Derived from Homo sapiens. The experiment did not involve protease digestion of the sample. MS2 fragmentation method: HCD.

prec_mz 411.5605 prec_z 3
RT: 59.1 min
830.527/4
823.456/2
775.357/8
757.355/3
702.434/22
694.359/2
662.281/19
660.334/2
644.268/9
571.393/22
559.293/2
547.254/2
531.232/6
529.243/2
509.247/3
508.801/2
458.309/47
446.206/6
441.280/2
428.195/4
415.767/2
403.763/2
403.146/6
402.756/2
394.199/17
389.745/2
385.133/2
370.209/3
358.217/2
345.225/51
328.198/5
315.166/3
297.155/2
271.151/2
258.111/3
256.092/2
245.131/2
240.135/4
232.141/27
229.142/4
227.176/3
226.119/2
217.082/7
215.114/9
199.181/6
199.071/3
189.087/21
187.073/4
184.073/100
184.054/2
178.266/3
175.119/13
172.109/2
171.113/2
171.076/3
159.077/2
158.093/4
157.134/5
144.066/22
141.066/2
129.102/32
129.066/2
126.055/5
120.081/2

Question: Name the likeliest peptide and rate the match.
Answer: DTGEKMILIGR [almost certain, 99%]

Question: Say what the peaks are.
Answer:
345.225 y3
458.309 y4
232.141 y2
571.393 y5
702.434 y6
189.087 a2
662.281 b6
175.119 y1
644.268 b6-H2O
215.114 y2-NH3
217.082 b2
403.146 b4
199.181 IL-CO internal
446.206 GEKM internal
328.198 y3-NH3
158.093 y1-NH3
830.527 y7
187.073 GE internal
315.166 GEK internal
199.071 b2-H2O
227.176 IL internal
757.355 b7-H2O
415.767 y7 2+
297.155 GEK-H2O internal
159.077 TG internal
508.801 y9 2+
441.280 y4-NH3
256.092 b3-H2O
245.131 MI internal
358.217 MIL internal
141.066 TG-H2O internal
171.113 IG internal
385.133 b4-H2O

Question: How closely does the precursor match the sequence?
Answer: The expected m/z is 411.5604, making the error +0.2 ppm.

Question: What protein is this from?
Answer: Sideroflexin-1 (SFXN1, Q9H9B4), residues 82 to 92.

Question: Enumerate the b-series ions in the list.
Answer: b2, b4 and b6.